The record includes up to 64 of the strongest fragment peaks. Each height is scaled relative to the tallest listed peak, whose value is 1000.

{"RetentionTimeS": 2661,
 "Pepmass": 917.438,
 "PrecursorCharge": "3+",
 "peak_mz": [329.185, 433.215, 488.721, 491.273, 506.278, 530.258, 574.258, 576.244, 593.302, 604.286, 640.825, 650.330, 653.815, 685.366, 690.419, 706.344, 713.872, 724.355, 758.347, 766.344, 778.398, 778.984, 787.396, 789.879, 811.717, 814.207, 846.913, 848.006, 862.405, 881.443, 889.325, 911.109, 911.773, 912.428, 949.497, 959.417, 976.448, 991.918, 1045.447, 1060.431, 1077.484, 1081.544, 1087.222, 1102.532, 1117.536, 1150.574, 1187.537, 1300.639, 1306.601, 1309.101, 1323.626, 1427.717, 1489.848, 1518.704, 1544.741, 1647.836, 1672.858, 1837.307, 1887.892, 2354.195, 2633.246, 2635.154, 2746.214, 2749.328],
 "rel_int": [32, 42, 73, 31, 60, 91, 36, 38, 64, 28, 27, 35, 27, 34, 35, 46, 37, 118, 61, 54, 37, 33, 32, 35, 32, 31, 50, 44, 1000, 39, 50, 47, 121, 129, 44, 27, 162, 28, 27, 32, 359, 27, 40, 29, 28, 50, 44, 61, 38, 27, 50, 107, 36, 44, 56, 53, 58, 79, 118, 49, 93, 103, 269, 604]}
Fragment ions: 488.721 y9++, 506.278 y4+, 593.302 b5+, 650.330 y6+, 653.815 y12-NH3++, 706.344 b6-H2O+, 724.355 b6+, 787.396 b13++, 862.405 y8+, 911.109 precursor-H2O+++, 959.417 y9-NH3+, 976.448 y9+, 1077.484 y10+, 1306.601 y12-NH3+, 1323.626 y12+, 1672.858 b14+, 1887.892 b16+, 2749.328 precursor+
Assignment: YFKPGMPFDLMVFVTNPDGSPAYR with an M+1 precursor (prob. 0.55)

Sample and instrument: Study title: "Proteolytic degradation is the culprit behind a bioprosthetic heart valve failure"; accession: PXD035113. Derived from Homo sapiens. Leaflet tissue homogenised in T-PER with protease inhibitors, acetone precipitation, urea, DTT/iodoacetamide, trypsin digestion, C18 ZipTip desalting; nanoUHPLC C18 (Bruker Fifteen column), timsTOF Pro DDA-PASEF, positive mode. The peptides come from proteins digested with trypsin.